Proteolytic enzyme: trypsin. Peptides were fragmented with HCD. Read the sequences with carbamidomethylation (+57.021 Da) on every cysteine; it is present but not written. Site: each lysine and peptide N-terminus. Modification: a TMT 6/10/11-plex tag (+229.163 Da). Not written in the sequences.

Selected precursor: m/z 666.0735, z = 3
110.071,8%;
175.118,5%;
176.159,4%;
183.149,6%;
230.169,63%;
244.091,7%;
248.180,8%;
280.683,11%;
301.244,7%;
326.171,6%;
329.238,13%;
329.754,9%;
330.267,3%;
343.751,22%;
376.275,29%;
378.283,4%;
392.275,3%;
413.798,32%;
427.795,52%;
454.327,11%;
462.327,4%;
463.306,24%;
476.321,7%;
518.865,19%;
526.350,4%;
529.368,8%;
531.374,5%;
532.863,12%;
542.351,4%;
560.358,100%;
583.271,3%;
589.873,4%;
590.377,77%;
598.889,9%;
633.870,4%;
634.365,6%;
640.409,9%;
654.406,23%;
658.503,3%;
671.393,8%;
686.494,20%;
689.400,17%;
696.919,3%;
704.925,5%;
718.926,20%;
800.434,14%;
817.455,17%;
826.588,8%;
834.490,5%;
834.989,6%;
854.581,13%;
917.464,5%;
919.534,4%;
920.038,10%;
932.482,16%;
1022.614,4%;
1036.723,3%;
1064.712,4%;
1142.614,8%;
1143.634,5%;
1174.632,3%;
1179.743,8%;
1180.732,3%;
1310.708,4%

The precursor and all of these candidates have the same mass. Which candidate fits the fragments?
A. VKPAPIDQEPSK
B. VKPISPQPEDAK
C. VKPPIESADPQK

Answer A: VKPAPIDQEPSK.

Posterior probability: 0.99
What each peak is:
| m/z | ion |
|---|---|
| 376.275 | y(1) |
| 463.306 | y(2) |
| 560.358 | y(3) |
| 280.683 | y(3)++ |
| 689.400 | y(4) |
| 817.455 | y(5) |
| 932.482 | y(6) |
| 1142.614 | y(8) |
| 1310.708 | y(10) |
| 834.490 | y(11)++ |
| 329.238 | b(1) |
| 686.494 | b(2) |
| 343.751 | b(2)++ |
| 392.275 | b(3)++ |
| 854.581 | b(4) |
| 427.795 | b(4)++ |
| 476.321 | b(5)++ |
| 1064.712 | b(6) |
| 532.863 | b(6)++ |
| 1179.743 | b(7) |
| 590.377 | b(7)++ |
| 654.406 | b(8)++ |
| 718.926 | b(9)++ |
| 542.351 | y(3)-H2O |
| 671.393 | y(4)-H2O |
| 800.434 | y(5)-NH3 |
| 301.244 | a(1) |
| 658.503 | a(2) |
| 826.588 | a(4) |
| 1036.723 | a(6) |
| 244.091 | internal DQ |
| 326.171 | internal PID |
| 526.350 | internal KPA |
| 583.271 | internal PIDQE |
| 230.169 | whole tag |
| 834.989 | y(11)++ iso1 |